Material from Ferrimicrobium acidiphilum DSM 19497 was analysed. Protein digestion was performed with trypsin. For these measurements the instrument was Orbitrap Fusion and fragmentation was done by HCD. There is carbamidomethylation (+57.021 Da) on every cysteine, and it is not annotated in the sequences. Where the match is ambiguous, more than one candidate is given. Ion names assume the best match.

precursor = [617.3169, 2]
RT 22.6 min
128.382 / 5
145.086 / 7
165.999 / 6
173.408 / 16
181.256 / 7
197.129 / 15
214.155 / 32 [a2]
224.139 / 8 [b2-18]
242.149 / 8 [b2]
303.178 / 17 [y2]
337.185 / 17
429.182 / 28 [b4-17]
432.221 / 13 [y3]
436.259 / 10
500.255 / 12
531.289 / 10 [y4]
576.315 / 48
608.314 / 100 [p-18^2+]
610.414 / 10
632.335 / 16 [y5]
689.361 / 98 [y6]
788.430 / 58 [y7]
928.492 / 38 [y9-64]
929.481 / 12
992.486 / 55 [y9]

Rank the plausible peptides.
QLGM[Oxidation]VGTVEQR
Confidence in the match: very high

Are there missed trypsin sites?
No, none.

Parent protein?
Transcriptional regulator YqjI (yqjI, A0A0D8FT50), residues 155 to 165.